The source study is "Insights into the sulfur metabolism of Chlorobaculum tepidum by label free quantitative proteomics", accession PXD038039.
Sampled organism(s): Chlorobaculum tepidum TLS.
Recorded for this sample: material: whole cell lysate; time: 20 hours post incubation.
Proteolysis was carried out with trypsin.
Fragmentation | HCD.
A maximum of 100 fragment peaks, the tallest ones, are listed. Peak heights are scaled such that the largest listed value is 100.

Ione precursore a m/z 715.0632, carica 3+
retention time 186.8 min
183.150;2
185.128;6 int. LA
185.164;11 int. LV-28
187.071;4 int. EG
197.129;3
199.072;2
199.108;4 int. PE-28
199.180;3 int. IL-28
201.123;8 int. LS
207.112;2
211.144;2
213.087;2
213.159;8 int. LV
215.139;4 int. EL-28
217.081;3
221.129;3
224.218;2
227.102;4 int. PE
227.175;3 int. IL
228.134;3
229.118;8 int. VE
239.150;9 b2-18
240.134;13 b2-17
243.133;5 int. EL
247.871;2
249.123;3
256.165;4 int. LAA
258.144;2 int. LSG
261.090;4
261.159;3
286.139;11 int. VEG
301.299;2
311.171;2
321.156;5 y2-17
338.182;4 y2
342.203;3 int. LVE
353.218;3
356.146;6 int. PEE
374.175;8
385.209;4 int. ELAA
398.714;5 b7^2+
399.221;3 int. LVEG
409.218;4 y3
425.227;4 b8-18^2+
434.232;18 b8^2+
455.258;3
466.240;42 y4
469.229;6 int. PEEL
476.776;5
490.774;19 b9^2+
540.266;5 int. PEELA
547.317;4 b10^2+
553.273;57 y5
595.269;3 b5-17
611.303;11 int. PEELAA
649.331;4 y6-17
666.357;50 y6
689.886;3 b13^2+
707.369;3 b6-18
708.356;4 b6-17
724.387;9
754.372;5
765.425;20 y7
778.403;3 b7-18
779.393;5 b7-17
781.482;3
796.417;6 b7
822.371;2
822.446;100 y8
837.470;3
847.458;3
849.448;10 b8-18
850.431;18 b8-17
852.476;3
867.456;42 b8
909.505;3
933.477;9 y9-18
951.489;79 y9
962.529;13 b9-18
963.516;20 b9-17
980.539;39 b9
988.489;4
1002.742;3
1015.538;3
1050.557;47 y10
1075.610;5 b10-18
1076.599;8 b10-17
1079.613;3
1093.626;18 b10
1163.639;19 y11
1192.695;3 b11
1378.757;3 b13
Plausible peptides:
- QKPEELAAILVEGVLSGAYR, near certain, 99%
Modified residues: none | Calculated monoisotopic mass: 2142.1685 Da | Mass error: -0.3 ppm | Matched intensity: 89% | Cleavages seen: 12 of 19 | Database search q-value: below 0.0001 | Protein match: Probable cytosol aminopeptidase (pepA, Q8KD74) | Residues: 119-138 | Precursor neutral mass: 2142.168 Da | Residues whose order the peaks leave open: Q1-A7, Y19-R20